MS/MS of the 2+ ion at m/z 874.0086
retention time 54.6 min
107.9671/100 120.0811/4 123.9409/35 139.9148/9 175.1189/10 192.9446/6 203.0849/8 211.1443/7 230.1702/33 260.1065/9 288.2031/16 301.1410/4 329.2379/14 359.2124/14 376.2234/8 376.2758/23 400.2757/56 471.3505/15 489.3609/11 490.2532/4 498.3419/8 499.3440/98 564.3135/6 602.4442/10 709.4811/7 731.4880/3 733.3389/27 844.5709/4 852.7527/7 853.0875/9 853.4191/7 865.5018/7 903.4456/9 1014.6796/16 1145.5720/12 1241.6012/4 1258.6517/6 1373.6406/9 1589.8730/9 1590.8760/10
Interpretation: (tmt)-EMQDGILELIK(tmt)
Chance of being right: 0.99
Mods: a TMT 6/10/11-plex tag on the N-terminus and a TMT 6/10/11-plex tag on K11; Mass error: +1.3 ppm; Intensity explained: 30%; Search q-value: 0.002; Order not fixed by the main ion series: Q3-D4, G5-I6
Identified fragments:
  376.2758 y(1)
  489.3609 y(2)
  602.4442 y(3)
  731.4880 y(4)
  844.5709 y(5)
  1014.6796 y(7)
  359.2124 b(1)
  490.2532 b(2)
  733.3389 b(4)
  903.4456 b(6)
  1145.5720 b(8)
  1258.6517 b(9)
  471.3505 y(2)-H2O
  865.5018 p-NH3(2+)
  230.1702 intact tag

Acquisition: The biological source of the sample is Eriocheir sinensis. Recorded for this sample: material: androgenic gland. The protease used was trypsin. Which instrument and fragmentation? Q Exactive HF and HCD.